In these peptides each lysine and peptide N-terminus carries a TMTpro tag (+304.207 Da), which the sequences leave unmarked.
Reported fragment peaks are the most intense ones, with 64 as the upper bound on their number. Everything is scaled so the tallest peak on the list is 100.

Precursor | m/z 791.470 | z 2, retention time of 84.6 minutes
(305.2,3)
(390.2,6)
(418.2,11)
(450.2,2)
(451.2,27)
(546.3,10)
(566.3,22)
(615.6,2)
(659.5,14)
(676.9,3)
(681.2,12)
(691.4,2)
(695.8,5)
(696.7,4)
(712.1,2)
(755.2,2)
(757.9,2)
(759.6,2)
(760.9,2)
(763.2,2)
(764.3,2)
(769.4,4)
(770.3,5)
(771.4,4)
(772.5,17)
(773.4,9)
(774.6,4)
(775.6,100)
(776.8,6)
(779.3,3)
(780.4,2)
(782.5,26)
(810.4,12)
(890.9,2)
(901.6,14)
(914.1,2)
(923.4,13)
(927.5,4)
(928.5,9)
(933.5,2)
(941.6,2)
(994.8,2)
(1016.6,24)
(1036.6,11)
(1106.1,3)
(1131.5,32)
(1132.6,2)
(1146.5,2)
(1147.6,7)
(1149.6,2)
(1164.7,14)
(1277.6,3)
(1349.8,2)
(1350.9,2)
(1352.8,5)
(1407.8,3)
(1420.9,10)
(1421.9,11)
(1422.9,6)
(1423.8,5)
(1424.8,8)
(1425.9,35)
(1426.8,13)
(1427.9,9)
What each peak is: y1 +K (451.2), y2 +D (566.3), y3 +D (681.2), y4 +E (810.4), y5 +L (923.4), y6 +L (1036.6), y7 +Q (1164.7), b1 +L (418.2), b2 +Q (546.3), b3 +L (659.5), b4 +L (772.5), b5 +E (901.6), b6 +D (1016.6), b7 +D (1131.5), y7-17 (1147.6), a1 (390.2), p-18^2 (782.5), b4+i (773.4), b7+i (1132.6)
Best hit: LQLLEDDK
Probability: 99%
Modifications: only the fixed ones
Theoretical neutral mass: 1580.9271 Da
Backbone bonds with an ion: 7 of 7
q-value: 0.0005
Protein: Poly [ADP-ribose] polymerase 1 (Parp1, P11103)
Neutral mass: 1580.925 Da
Order not fixed by the main ion series: none

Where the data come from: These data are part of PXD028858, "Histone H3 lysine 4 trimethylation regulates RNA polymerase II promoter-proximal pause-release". Taxonomy: Mus musculus. Conditions of this sample: strain: E14 embryonic stem cells, DPY30-mAID; material: cells; extract: immunoprecipitate; mixed conditions: vehicle (DMSO) 0 h and auxin 8 h; anti-RNA polymerase II and IgG control pull-downs. The proteins were cleaved with trypsin. Acquisition: CID on Orbitrap Fusion Lumos. Fragment masses are of low resolution, good to about 0.5 m/z.